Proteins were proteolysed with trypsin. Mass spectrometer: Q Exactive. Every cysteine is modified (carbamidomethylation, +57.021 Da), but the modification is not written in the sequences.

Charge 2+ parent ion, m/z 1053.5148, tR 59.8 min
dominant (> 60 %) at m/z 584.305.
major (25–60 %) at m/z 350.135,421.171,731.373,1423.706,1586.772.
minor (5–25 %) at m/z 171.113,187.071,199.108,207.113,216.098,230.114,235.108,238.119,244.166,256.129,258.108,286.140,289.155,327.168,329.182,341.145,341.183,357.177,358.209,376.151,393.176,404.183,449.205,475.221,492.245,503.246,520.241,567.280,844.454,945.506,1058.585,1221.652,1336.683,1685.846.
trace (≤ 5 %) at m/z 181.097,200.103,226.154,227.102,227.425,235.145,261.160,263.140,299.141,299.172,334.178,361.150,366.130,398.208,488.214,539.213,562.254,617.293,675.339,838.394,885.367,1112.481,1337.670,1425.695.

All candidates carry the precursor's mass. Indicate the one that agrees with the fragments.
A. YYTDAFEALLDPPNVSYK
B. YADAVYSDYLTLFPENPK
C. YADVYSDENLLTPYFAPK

B, YADAVYSDYLTLFPENPK.

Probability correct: 90%
Fragment assignments:
int. AV: 171.113
int. AD: 187.071
int. PE-CO: 199.108
a2: 207.113
y2-H2O: 226.154
int. PE: 227.102
b2: 235.108
int. VY-CO: 235.145
y2: 244.166
int. ADA: 258.108
int. LF: 261.160
int. VY: 263.140
int. DAV: 286.140
int. AVY: 334.178
int. PEN: 341.145
y3-NH3: 341.183
b3: 350.135
int. ADAV: 357.177
y3: 358.209
int. YSD: 366.130
a4: 393.176
b4: 421.171
int. DAVY: 449.205
int. FPEN: 488.214
a5: 492.245
b5: 520.241
y5-NH3: 567.280
y5: 584.305
y6: 731.373
y7: 844.454
b8: 885.367
y8: 945.506
y9: 1058.585
y10: 1221.652
y11: 1336.683
y12: 1423.706
y13: 1586.772
y14: 1685.846